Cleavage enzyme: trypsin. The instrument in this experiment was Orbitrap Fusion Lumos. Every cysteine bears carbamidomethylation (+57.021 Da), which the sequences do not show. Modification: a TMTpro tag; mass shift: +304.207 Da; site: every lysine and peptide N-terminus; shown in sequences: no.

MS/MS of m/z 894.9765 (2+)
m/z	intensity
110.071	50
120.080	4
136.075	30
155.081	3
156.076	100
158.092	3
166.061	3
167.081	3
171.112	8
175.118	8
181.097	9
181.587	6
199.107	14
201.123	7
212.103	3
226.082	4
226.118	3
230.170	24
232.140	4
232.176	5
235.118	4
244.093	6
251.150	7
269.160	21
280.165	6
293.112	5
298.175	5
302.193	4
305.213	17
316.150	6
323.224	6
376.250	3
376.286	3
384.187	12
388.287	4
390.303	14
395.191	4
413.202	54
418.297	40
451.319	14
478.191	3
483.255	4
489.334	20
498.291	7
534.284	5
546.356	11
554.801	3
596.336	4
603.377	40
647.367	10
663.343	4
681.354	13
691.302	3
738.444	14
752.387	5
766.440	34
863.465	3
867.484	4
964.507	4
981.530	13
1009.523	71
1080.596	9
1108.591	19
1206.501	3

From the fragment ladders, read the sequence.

The precursor ion (m/z 894.9765, charge 2+) has a neutral mass of 1787.938 Da.

y series, read from the C-terminus, beginning at water plus a proton (19.018):
y1 156.076: +137.058 = H
y2 269.160: +113.084 = L/I
y3 384.187: +115.027 = D
y4 483.255: +99.068 = V
y6 681.354: +198.099 = a gap consistent with P + T
What remains between the final y ion and the whole peptide (MH+)? 1107.59 = a gap, not read here

b-ion series, N-terminus onward, starting at 1.007 (a proton):
b1 418.297: +417.290 = L/I with the terminal +304.21
b2 489.334: +71.037 = A
b3 546.356: +57.022 = G
b4 603.377: +57.021 = G
b5 766.440: +163.063 = Y
b7 1009.523: +243.083 = a gap consistent with D + Q, or E + N, or G + W
b8 1108.591: +99.068 = V

Together the steps give LAGGY(243.083 Da)V(198.099 Da)VDLH, with each open stretch written as its mass. L stands for leucine or isoleucine, which have the same mass.

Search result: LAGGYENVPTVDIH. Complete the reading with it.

- EN: calculated 243.086, observed 243.083
- PT: calculated 198.100, observed 198.099
The whole peptide comes to 1787.938 Da, against 1787.938 measured.

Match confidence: confident
Peak identities:
m/z 110.071: imm(H)
m/z 136.075: imm(Y)
m/z 156.076: y1
m/z 171.112: int. PT-CO
m/z 181.097: int. PT-H2O
m/z 199.107: int. PT
m/z 201.123: int. TV
m/z 226.082: int. EN-H2O
m/z 244.093: int. EN
m/z 251.150: y2-H2O
m/z 269.160: y2
m/z 280.165: int. VPT-H2O
m/z 293.112: int. YE
m/z 298.175: int. VPT
m/z 305.213: tag ion
m/z 316.150: int. TVD
m/z 384.187: y3
m/z 390.303: a1
m/z 413.202: int. PTVD
m/z 418.297: b1
m/z 483.255: y4
m/z 489.334: b2
m/z 546.356: b3
m/z 603.377: b4
m/z 663.343: y6-H2O
m/z 681.354: y6
m/z 738.444: a5
m/z 766.440: b5
m/z 981.530: a7
m/z 1009.523: b7
m/z 1080.596: a8
m/z 1108.591: b8